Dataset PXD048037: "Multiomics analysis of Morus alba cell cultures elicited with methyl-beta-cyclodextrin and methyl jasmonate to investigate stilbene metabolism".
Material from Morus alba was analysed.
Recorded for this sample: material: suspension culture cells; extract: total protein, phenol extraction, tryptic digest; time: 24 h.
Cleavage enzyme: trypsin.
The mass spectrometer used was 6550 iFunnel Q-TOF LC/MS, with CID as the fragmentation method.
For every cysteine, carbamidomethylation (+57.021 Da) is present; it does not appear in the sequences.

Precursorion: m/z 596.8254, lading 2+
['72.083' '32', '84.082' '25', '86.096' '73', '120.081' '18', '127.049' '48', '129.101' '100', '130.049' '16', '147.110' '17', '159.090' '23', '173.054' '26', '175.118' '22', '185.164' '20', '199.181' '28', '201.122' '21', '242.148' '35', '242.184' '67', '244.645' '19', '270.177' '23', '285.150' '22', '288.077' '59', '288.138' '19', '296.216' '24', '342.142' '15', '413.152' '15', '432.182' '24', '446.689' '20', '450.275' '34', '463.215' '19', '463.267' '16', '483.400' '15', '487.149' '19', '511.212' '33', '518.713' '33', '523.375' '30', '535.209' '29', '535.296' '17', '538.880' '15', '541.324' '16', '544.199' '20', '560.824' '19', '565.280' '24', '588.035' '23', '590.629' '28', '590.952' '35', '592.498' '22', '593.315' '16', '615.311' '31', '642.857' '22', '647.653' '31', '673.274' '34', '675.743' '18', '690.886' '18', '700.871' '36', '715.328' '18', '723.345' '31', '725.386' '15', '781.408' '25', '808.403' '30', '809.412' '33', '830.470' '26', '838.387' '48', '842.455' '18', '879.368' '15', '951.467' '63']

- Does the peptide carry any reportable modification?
  No.

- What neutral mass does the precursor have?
  It comes to 1191.636 Da, via (m/z − 1.00728) × 2.

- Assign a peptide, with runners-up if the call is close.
  LKIDAWFGSR - high

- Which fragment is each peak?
  Imm-L/I = 86.096, b2 = 242.184, y8 = 951.467, y7 = 838.387, y6 = 723.345, Imm-W = 159.090, y1 = 175.118, Imm-F = 120.081, b5 = 541.324

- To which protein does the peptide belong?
  60S ribosomal protein L9 (L484_000672, W9SMP3, Morus notabilis), residues 58 to 67.

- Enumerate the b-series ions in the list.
  b2 and b5.